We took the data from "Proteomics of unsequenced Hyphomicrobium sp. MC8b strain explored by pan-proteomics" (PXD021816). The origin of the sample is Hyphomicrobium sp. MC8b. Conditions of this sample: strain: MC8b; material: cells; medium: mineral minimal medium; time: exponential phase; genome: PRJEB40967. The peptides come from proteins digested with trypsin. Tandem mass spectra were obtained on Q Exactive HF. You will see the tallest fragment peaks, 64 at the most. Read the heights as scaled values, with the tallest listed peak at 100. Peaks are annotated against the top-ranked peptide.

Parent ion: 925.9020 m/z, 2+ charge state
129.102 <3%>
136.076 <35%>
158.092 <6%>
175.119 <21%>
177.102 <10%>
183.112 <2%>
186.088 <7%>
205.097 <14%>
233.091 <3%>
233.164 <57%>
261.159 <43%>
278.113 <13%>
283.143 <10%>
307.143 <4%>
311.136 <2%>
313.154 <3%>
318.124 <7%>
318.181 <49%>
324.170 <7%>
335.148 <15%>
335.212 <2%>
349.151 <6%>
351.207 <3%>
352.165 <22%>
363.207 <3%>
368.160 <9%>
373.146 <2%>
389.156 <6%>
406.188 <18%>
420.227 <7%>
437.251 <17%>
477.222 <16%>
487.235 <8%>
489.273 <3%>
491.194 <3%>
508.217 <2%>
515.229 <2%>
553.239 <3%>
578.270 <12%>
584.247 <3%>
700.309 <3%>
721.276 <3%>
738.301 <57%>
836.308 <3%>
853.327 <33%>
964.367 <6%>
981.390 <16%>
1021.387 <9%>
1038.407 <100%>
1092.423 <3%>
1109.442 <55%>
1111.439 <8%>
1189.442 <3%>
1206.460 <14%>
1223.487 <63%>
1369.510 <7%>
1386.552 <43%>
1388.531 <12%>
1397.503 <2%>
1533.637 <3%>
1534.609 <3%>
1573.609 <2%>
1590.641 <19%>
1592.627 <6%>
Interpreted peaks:
mz,ion
175.119,y(1) +R
335.148,y(2) +C[+57.0215]
406.188,y(3) +A
477.222,y(4) +A
578.270,y(5) +T
738.301,y(6) +C[+57.0215]
853.327,y(7) +D
981.390,y(8) +Q
491.194,y(8)^2
1038.407,y(9) +G
1109.442,y(10) +A
1223.487,y(11) +N
1386.552,y(12) +Y
1590.641,y(14) +GF
261.159,b(2) +IF
318.181,b(3) +G
158.092,y(1)-17
318.124,y(2)-17
389.156,y(3)-17
721.276,y(6)-17
836.308,y(7)-17
964.367,y(8)-17
1021.387,y(9)-17
1092.423,y(10)-17
1206.460,y(11)-17
1573.609,y(14)-17
233.164,a(2)
177.102,internal-FG-28
186.088,internal-NA
205.097,internal-FG
278.113,internal-YN
283.143,internal-FY-28
311.136,internal-FY
349.151,internal-YNA
352.165,internal-FGF
368.160,internal-GFY
515.229,internal-FGFY
136.076,Y immonium
Rank 1: IFGFYNAGQDC[+57.0215]TAAC[+57.0215]R
Conf.: 99%
Lower-ranked matches: none close
Mods: carbamidomethylation on C11 and carbamidomethylation on C15
Explained intensity: 87%
Bond coverage: 14 of 15
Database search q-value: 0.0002
Residues whose order the peaks leave open: I1-F2